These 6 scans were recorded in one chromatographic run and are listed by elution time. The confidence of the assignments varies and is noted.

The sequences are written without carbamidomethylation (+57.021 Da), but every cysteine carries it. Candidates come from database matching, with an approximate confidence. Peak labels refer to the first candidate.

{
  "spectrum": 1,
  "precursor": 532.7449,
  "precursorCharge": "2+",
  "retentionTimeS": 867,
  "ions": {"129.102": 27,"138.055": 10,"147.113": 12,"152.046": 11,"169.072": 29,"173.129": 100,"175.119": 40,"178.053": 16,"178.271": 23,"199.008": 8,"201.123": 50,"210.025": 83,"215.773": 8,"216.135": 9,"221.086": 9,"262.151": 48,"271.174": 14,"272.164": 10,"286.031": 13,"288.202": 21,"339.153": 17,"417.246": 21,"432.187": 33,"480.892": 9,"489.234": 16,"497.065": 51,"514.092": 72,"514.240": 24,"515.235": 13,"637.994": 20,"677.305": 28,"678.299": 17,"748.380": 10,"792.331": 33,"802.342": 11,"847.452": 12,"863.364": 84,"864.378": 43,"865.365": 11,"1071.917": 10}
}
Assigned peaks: a2 = 173.129, y1 = 175.119, b2 = 201.123, y2 = 262.151, b3 = 272.164, y5 2+ = 339.153, y7 2+ = 432.187, y4 = 514.240, y5 = 677.305, y6 = 792.331, b7 = 802.342, y7 = 863.364
Rank 1: SLADYHDSR at M+1
Reliability: very high, 99%
Next best: nothing close
Modified residues: none | Explained intensity: 44%

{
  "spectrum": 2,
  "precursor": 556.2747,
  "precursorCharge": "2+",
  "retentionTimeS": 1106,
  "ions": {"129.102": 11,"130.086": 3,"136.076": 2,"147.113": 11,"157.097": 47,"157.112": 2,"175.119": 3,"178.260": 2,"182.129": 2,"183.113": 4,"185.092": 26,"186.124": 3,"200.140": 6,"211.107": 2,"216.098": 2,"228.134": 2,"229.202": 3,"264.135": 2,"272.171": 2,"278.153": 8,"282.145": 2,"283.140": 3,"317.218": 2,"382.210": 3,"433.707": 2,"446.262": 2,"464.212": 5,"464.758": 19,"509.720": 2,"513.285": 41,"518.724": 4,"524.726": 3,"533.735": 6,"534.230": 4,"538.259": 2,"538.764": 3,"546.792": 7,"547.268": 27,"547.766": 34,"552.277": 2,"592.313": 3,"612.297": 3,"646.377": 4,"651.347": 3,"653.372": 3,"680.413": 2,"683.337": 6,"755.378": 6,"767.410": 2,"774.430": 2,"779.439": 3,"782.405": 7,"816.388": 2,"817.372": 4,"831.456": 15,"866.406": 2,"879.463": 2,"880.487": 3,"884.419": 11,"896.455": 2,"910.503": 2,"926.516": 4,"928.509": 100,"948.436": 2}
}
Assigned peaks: y1-H2O = 129.102, y1-NH3 = 130.086, Imm-Y = 136.076, y1 = 147.113, a2 = 200.140, b2-NH3 = 211.107, b2 = 228.134, y2 = 278.153, y7-H2O 2+ = 433.707, precursor-H2O 2+ = 547.268, precursor-NH3 2+ = 547.766, y5 = 592.313, y6 = 755.378, b7-H2O = 816.388, b7-NH3 = 817.372, y7-H2O = 866.406, y7 = 884.419
Rank 1: QVEYKGEMK
Reliability: high, 95%
Next best: nothing close
Modified residues: none | Precursor error: -2.8 ppm | Explained intensity: 27%

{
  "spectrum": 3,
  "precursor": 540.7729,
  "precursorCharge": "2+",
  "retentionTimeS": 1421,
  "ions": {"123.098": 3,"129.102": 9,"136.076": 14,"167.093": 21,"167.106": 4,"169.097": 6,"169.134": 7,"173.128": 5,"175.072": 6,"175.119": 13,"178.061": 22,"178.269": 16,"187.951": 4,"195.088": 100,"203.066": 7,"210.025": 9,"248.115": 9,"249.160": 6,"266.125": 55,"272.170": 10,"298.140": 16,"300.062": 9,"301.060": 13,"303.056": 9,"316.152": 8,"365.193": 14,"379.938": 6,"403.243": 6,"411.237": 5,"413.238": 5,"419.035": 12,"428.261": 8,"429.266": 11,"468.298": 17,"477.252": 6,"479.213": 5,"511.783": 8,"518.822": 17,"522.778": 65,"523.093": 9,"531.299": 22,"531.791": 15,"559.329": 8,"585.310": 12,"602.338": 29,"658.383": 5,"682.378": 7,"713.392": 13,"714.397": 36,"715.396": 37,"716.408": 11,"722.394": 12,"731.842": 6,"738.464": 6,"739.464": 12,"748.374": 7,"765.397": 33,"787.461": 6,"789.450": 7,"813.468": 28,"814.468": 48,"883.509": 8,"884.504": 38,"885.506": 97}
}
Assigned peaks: Imm-Y = 136.076, a2 = 175.072, y1 = 175.119, b2 = 203.066, b3-H2O = 298.140, b3 = 316.152, y3 = 403.243, b4 = 479.213, y4 = 531.299, y5-NH3 = 585.310, y5 = 602.338, y6-NH3 = 748.374, y6 = 765.397
Rank 1: DSLYAQGK(+43.01)R
Reliability: high, 90%
Next best: nothing close
Modified residues: carbamylation on K8 | Precursor error: -4.4 ppm | Explained intensity: 16%

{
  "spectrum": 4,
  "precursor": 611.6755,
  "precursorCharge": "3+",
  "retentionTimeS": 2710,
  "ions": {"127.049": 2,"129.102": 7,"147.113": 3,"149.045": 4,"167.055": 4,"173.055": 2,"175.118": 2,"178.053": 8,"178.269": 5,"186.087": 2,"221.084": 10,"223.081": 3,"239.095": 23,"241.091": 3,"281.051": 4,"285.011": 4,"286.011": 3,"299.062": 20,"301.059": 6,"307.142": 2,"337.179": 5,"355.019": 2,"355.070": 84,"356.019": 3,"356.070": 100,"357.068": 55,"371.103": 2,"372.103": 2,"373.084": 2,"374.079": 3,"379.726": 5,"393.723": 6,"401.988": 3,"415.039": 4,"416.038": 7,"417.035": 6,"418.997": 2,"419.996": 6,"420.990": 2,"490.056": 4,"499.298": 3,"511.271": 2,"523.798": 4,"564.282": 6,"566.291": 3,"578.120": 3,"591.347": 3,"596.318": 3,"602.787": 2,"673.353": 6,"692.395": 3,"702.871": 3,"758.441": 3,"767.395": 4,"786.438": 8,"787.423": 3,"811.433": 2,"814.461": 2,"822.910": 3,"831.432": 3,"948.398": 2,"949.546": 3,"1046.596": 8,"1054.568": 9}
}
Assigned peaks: y1-H2O = 129.102, y1 = 147.113, b7 2+ = 337.179, b8 2+ = 393.723, y10 2+ = 523.798, y5 = 591.347, b7 = 673.353, y6 = 692.395, a8 = 758.441, b8 = 786.438, y9 = 949.546, y10 = 1046.596
Rank 1: HRPGPGALPSGITPAYLK at M+1
Reliability: moderate, 70%
Next best: nothing close

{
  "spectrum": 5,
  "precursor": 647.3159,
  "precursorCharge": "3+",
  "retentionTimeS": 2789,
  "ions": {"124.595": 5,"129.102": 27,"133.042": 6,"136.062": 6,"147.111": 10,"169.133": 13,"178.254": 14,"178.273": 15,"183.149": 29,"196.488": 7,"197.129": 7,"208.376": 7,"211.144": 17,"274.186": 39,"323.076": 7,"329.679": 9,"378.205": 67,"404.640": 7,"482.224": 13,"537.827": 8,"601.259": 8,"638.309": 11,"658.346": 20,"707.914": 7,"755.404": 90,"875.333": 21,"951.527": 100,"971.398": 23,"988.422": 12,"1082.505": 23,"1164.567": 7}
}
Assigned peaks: Imm-C(cam) = 133.042, internal-PV-CO = 169.133, internal-IP-CO = 183.149, internal-PV = 197.129, internal-IP = 211.144, y2 = 274.186, y6 2+ = 329.679, y7 2+ = 378.205, internal-PPATD = 482.224, b6 = 601.259, y6 = 658.346, y7 = 755.404, b8 = 875.333, y9 = 951.527, b9-NH3 = 971.398, b9 = 988.422
Rank 1: QATQGDCNIPVPPATDVR at M+1
Reliability: high, 90%
Next best: nothing close
Modified residues: only the fixed ones | Explained intensity: 75%

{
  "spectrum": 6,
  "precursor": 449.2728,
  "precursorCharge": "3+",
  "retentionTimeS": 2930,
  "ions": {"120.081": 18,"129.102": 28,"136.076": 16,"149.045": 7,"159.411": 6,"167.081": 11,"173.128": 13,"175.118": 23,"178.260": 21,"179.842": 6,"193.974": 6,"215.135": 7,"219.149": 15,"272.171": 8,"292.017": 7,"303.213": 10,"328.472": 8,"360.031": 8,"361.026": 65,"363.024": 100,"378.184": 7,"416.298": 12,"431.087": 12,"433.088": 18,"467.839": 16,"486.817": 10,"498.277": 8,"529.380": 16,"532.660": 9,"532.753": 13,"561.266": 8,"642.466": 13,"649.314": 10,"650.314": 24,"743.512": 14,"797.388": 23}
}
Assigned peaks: y1 = 175.118, y2 = 303.213, y3 = 416.298, y8 2+ = 486.817, y4 = 529.380, y5 = 642.466, y6 = 743.512
Rank 1: QMLTQTLLLKR at M+1
Reliability: very high, 99%
Next best: nothing close
Modified residues: none | Explained intensity: 16%

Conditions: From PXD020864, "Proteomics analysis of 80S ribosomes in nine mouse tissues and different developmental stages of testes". The sample originates from Mus musculus. The study profiles the protein composition of 80S monosomes purified from nine adult mouse tissues to look for tissue-specific ribosome heterogeneity. It also profiles testes at 1, 2, 3 and 4 weeks after birth to follow ribosome composition during testis development. Digested with trypsin. Instrument: Orbitrap Fusion Lumos (fragmentation by HCD).